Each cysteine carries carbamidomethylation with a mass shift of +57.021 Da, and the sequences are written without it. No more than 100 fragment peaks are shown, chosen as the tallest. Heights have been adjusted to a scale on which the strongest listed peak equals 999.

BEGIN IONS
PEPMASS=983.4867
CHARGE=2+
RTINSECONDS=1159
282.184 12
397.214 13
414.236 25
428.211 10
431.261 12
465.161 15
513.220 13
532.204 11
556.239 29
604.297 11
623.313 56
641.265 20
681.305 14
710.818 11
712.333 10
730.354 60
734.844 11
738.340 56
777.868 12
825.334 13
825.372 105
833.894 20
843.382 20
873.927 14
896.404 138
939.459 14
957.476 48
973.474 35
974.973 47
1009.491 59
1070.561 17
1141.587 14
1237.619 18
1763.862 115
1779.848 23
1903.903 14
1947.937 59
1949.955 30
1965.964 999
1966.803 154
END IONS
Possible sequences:
1) VSLNCGVNLIASDYTRPS (prob. 99%)
Modified residues: only the fixed ones
Calculated mass: 1964.9626 Da
Precursor error: -1.9 ppm
Intensity explained: 78%
Observed mass: 1964.959 Da
Order not shown by the fragments: V1-S2, C5-V7, N8-L9, Y14-R16, P17-S18
Assigned peaks:
623.313: y5
738.340: y6 +D
825.372: y7 +S
896.404: y8 +A
1009.491: y9 +I
833.894: y15++
1779.848: y16 +L
414.236: b4
730.354: b7 +CGV
957.476: b9 +NL
1070.561: b10 +I
1141.587: b11 +A
1763.862: b16
282.184: b3-H2O
712.333: b7-H2O
939.459: b9-H2O
873.927: b16-NH3++
974.973: precursor-NH3++
1965.964: precursor

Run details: The sample was prepared from Akkermansia muciniphila ATCC BAA-835. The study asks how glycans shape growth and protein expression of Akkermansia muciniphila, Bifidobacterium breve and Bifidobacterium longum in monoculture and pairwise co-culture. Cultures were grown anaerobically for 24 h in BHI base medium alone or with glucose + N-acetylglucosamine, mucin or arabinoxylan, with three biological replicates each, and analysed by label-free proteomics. For digestion, trypsin was used. Acquisition was done on timsTOF Pro.